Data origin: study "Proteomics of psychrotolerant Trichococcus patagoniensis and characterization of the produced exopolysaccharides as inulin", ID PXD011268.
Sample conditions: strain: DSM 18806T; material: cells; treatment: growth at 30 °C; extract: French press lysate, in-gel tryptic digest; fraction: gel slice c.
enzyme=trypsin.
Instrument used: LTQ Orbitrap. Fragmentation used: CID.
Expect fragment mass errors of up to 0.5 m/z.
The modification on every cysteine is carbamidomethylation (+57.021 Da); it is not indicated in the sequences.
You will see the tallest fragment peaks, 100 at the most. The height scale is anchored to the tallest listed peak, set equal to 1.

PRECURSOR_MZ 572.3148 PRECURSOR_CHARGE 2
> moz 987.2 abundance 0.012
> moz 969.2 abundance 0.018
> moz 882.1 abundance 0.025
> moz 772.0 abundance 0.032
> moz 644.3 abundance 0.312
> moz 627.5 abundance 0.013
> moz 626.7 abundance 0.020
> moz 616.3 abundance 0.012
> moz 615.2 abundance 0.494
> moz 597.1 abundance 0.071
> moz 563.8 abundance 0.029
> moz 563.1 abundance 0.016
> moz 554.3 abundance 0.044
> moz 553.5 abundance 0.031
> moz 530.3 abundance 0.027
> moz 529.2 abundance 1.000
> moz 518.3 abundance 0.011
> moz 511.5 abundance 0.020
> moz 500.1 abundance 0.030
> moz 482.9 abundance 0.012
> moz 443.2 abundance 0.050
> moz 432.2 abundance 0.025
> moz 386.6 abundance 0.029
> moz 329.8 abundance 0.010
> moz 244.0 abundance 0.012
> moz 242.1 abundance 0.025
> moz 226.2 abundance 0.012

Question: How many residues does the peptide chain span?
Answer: Residue count: 10.

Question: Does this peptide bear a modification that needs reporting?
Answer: Yes, this peptide has cyclisation to pyroglutamate on the N-terminus.

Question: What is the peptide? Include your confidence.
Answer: [Gln->pyro-Glu]-QFLKDPGLSR (high)

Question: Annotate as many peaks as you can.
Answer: [(242.1, "b2-NH3"), (386.6, "y7++"), (432.2, "y4"), (443.2, "y8++"), (500.1, "b4"), (529.2, "y5"), (530.3, "y5 13C"), (597.1, "b5-H2O"), (615.2, "b5"), (616.3, "b5 13C"), (644.3, "y6")]

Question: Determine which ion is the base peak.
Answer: What appears at m/z 529.2 is y5, namely the last 5 residues (PGLSR), charge 1+.

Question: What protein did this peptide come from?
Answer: Uracil permease (C8U37_103146, A0A2T5IPP9), residues 269 to 278.

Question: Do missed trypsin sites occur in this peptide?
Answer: 1 found, after K4.